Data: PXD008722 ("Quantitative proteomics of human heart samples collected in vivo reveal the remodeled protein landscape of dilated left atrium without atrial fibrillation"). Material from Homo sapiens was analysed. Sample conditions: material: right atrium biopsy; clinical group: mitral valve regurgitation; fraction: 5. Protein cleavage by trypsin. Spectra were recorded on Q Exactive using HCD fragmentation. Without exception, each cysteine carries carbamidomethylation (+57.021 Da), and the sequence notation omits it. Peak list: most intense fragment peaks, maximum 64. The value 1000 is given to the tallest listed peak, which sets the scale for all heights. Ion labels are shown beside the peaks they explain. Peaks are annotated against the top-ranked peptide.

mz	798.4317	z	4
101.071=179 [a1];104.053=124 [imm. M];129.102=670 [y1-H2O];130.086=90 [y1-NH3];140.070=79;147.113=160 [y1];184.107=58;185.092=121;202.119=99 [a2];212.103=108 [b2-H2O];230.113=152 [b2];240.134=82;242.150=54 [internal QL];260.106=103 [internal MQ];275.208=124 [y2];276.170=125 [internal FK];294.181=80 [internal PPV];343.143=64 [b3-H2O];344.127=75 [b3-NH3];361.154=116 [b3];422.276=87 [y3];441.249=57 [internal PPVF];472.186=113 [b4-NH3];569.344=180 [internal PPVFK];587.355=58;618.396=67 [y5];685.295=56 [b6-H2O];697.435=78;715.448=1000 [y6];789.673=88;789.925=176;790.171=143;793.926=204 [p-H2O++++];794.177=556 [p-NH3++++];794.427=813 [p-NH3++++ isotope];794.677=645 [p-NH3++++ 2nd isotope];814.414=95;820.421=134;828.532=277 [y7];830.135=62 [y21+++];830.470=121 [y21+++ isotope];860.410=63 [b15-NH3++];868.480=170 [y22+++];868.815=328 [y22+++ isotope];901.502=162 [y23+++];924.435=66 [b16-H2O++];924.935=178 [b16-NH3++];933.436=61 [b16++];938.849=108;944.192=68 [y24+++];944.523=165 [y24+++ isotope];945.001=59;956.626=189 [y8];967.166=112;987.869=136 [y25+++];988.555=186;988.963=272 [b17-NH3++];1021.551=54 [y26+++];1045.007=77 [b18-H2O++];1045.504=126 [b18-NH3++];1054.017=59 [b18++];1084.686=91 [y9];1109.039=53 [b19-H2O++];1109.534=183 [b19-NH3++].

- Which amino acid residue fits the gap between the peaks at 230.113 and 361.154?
  The separation is 131.041, consistent with methionine (M) at residue mass 131.040.

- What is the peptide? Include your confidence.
  1. QTMQVDEHARPQTTLEQLQKLPPVFKK | 0.99